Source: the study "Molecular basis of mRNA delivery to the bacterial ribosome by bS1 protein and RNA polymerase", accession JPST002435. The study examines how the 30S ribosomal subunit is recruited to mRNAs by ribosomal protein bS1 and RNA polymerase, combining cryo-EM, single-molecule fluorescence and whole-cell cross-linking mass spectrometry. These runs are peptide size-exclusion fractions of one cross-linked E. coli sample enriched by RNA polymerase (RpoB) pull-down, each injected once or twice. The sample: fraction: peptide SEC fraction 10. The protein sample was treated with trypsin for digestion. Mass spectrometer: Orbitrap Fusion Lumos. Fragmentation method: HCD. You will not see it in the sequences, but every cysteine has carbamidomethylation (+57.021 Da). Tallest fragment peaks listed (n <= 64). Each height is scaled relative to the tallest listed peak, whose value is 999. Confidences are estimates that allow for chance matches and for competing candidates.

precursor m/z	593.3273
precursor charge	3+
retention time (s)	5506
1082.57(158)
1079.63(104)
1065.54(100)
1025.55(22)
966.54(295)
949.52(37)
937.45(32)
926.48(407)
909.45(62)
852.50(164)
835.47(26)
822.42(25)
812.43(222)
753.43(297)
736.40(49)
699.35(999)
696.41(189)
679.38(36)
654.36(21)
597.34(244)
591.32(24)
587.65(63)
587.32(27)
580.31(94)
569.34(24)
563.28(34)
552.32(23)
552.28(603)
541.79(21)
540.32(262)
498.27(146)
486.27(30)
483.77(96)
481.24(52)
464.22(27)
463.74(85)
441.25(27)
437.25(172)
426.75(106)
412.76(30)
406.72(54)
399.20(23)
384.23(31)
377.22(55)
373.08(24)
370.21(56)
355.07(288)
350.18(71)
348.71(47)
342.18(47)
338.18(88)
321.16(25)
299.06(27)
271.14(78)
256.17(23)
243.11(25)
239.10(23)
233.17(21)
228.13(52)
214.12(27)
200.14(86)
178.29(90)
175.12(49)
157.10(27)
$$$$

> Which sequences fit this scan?
VGVNQVVGVNLFDVYR (confidence 99%)

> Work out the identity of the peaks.
ion	m/z
b2	157.10
y1	175.12
int. QV-CO	200.14
int. VN	214.12
int. QV	228.13
int. NQ	243.11
b3	256.17
int. GVN	271.14
y2-NH3	321.16
y2	338.18
int. VNQ	342.18
y5++	350.18
b4	370.21
int. QVVG	384.23
int. GVNQ	399.20
y6++	406.72
y3	437.25
int. VNQV	441.25
y7++	463.74
b5-NH3	481.24
b5	498.27
y9++	541.79
y4	552.28
a6	569.34
b6-NH3	580.31
prec-H2O+++	587.32
prec-NH3+++	587.65
y10++	591.32
b6	597.34
b7-NH3	679.38
b7	696.41
y5	699.35
b8-NH3	736.40
b8	753.43
y6	812.43
b9-NH3	835.47
b9	852.50
y7-NH3	909.45
y7	926.48
b10-NH3	949.52
b10	966.54
y8	1025.55
y9-NH3	1065.54
b11	1079.63
y9	1082.57

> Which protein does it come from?
Phenylalanine--tRNA ligase beta subunit (pheT, Q8XE32), residues 730 to 745.

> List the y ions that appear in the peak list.
y1, y2, y3, y4, y5, y6, y7, y8, y9 and y10.